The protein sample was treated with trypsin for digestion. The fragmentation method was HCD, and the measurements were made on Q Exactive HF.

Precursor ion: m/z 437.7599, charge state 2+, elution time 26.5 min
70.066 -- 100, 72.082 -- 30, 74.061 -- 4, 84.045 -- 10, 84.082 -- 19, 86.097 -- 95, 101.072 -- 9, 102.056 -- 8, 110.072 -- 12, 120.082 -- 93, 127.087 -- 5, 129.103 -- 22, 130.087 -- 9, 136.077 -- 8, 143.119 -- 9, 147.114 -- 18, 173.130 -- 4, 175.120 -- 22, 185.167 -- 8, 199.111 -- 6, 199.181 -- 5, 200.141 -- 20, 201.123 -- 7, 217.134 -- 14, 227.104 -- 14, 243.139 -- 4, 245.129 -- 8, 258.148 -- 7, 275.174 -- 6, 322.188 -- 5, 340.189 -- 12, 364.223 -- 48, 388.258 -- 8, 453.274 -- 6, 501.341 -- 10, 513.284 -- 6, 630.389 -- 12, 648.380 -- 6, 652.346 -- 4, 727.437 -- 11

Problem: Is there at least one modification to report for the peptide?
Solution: Negative.

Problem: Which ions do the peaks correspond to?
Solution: {"y1": 147.11, "y2": 275.17, "y3": 388.26, "y4": 501.34, "y5": 630.39, "y6": 727.44, "y6^2": 364.22, "b2": 245.13, "y1-H2O": 129.10, "y1-NH3": 130.09, "y2-NH3": 258.15, "a2": 217.13, "int. PE-CO": 199.11, "int. PE": 227.10, "int. PEI": 340.19, "int. PEIL": 453.27, "Imm-P": 70.07, "Imm-E-H2O": 84.05, "Imm-K-NH3": 84.08, "Imm-L/I": 86.10, "Imm-Q": 101.07, "Imm-E": 102.06, "Imm-F": 120.08}

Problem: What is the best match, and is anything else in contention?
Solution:
1. FPEILQK [near certain, 99%]

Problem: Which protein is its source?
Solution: Arginine--tRNA ligase, cytoplasmic (RARS1, P54136), residues 581 to 587.

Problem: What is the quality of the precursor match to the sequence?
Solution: m/z calculated: 437.7553. Resulting error: +10.6 ppm.

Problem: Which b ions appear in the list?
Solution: b2.